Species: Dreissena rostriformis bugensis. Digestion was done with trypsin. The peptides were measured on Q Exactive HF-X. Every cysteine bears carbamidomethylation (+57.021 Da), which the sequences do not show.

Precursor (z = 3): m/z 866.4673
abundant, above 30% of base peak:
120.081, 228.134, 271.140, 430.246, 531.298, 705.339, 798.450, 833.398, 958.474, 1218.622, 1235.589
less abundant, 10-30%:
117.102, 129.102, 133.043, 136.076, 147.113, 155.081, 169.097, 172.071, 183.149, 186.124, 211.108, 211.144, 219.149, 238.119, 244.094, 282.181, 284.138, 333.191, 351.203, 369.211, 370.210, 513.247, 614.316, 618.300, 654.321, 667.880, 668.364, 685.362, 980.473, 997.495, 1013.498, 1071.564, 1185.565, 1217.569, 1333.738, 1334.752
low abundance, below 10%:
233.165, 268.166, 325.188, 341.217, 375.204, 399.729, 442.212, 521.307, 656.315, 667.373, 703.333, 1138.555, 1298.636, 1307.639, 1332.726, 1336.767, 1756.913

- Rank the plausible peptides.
  VQLDAEGKPINTLFLCPAVTPWK, 0.99

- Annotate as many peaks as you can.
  {"imm. F": 120.081, "y1-H2O": 129.102, "imm. C(cam)": 133.043, "y1": 147.113, "b2-NH3": 211.108, "b2": 228.134, "internal PAV": 268.166, "internal PIN": 325.188, "y2": 333.191, "b3": 341.217, "y6++": 351.203, "internal PAVT": 369.211, "y7++": 399.729, "y3": 430.246, "internal LCPA": 442.212, "y4": 531.298, "b6": 656.315, "y7": 798.450, "y8": 958.474, "y9": 1071.564, "y10": 1218.622}

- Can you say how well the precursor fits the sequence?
  The m/z should be 866.4647 in theory, so the error is +3.0 ppm.

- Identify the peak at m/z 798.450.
  m/z 798.450 is due to y7, that is, the last 7 residues (PAVTPWK), charge 1+.

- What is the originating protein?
  Acid sphingomyelinase-like phosphodiesterase 3b (DPMN_091275, A0A9D4L1B8, Dreissena polymorpha), residues 286 to 308.

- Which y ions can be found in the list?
  y1, y2, y3, y4, y6, y7, y8, y9 and y10.